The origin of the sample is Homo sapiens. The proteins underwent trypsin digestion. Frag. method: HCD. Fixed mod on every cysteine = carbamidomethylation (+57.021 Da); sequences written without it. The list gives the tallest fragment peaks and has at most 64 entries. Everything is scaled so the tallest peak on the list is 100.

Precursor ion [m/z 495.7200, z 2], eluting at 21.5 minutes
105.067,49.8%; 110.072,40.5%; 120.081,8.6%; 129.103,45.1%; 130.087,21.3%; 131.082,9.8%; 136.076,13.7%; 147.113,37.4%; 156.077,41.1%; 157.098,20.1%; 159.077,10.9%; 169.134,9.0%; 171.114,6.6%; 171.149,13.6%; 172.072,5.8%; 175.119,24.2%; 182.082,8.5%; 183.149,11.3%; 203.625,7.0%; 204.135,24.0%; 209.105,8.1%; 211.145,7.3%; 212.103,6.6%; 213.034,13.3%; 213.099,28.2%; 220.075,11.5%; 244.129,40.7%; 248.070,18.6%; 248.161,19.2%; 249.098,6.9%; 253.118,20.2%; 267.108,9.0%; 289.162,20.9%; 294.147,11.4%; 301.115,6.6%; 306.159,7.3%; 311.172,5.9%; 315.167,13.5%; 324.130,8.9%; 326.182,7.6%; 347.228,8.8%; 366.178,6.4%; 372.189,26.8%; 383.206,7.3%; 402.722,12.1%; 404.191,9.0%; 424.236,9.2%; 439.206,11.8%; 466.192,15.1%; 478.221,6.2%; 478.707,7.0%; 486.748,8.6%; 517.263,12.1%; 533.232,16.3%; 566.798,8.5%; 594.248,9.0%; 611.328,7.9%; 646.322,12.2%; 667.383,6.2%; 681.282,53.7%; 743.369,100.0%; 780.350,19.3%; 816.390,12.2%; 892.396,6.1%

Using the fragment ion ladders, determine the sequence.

The precursor m/z of 495.7200 at charge 2+ translates to a neutral mass of 989.425 Da.

y series, read from the C-terminus, starting from water plus a proton (19.018):
y1 175.119: +156.101 = R
y ion 289.162: +114.043 = perhaps N, or G + G
y ion 404.191: +115.029 = perhaps D
y ion 533.232: +129.041 = E
y ion 646.322: +113.090 = L/I
y ion 743.369: +97.047 = P
Mass difference, last y ion to MH+: 247.06 = a gap (could be C(+57.02) + S, in either order)

These singly charged ions give only part of the sequence: [247.06]PLE[115.029][114.043]R. I and L are not distinguished.

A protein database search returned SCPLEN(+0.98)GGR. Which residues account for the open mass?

247.06: SC(+57.02), 247.063 by calculation
115.029: N(+0.98), 115.027 by calculation
114.043: GG, 114.043 by calculation
The whole peptide comes to 989.424 Da, against 989.425 measured.

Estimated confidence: 99%
Annotated peaks: 175.12 = y1, 289.16 = y3, 404.19 = y4, 533.23 = y5, 646.32 = y6, 743.37 = y7, 372.19 = y7 2+, 248.07 = b2, 220.08 = a2